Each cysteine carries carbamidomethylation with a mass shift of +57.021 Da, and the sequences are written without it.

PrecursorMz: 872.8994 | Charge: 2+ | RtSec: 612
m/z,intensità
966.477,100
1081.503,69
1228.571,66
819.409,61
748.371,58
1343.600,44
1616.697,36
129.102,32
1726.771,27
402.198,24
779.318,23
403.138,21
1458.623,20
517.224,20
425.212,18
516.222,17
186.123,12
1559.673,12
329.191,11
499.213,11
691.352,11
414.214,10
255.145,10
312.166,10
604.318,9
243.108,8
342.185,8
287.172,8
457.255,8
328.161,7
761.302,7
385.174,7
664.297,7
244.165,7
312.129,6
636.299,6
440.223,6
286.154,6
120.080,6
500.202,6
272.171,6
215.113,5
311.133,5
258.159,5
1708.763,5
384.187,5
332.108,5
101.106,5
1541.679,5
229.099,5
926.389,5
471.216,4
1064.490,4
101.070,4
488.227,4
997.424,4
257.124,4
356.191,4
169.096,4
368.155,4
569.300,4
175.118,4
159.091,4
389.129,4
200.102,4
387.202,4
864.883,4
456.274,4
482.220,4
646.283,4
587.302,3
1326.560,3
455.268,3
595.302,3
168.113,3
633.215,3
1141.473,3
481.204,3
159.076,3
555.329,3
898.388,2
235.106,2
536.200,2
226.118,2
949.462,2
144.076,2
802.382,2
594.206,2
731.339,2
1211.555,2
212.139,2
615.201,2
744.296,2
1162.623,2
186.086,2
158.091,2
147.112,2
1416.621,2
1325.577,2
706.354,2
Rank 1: KGTDDFDFAGSFQGPR
Match confidence: near certain
PTMs: none; Molecular formula: C77H109N21O26; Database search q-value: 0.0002; Order not shown by the fragments: none
Peak annotations: Q immonium (101.070); a1 (101.106); F immonium (120.080); y1-NH3 (158.091); internal GT (159.076); b2-H2O (168.113); b2-NH3 (169.096); y1 (175.118); internal QG (186.086); b2 (186.123); internal SF (235.106); y2-NH3 (255.145); y2 (272.171); b3 (287.172); y3-NH3 (312.166); y3 (329.191); internal TDD (332.108); b4-H2O (384.187); b4-NH3 (385.174); internal GTDD (389.129); b4 (402.198); y4-NH3 (440.223); y4 (457.255); internal FDFA (481.204); b9^2+ (499.213); b5-NH3 (500.202); b5 (517.224); y5 (604.318); a6 (636.299); b6-H2O (646.283); b6 (664.297); y6 (691.352); y7-NH3 (731.339); y7 (748.371); b7-H2O (761.302); b7 (779.318); y8-NH3 (802.382); y8 (819.409); a8 (898.388); b8 (926.389); y9 (966.477); b9 (997.424); y10 (1081.503); b11 (1141.473); y11-NH3 (1211.555); y11 (1228.571); y12-H2O (1325.577); y12 (1343.600); y13 (1458.623); y14 (1559.673); y15 (1616.697)

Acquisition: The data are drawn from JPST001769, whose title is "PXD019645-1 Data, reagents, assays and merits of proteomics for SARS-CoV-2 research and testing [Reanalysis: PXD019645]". Digestion: trypsin. Mass spectrometer: Orbitrap Fusion Lumos.